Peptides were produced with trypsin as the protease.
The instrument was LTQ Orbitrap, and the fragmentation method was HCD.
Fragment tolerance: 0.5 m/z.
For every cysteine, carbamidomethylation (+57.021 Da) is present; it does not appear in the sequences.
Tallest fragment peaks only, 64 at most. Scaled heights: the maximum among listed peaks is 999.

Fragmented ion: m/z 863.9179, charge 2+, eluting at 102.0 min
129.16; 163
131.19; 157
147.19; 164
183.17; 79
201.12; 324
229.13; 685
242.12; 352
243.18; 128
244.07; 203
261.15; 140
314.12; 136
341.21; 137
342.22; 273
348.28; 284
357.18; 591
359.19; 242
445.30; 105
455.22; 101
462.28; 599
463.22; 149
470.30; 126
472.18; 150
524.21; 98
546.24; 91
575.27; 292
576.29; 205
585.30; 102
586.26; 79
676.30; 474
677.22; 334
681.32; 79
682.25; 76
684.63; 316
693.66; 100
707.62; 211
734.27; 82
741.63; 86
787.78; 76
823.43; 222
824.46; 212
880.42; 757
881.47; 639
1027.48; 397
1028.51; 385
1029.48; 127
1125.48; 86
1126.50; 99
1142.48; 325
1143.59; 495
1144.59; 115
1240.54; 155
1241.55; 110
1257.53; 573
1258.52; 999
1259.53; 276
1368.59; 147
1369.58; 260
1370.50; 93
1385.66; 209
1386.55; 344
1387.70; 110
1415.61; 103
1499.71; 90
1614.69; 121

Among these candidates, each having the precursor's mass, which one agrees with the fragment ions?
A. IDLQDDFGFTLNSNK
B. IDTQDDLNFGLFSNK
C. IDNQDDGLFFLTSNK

IDLQDDFGFTLNSNK, choice A.

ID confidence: very high, 99%
Peak identities:
- 129.16: y1-H2O
- 147.19: y1
- 201.12: a2
- 229.13: b2
- 244.07: y2-NH3
- 261.15: y2
- 314.12: a3
- 342.22: b3
- 348.28: y3
- 462.28: y4
- 463.22: y4 iso1
- 470.30: b4
- 575.27: y5
- 585.30: b5
- 676.30: y6
- 823.43: y7
- 880.42: y8
- 1027.48: y9
- 1125.48: y10-NH3
- 1142.48: y10
- 1240.54: y11-NH3
- 1241.55: y11-NH3 iso1
- 1257.53: y11
- 1368.59: y12-NH3
- 1385.66: y12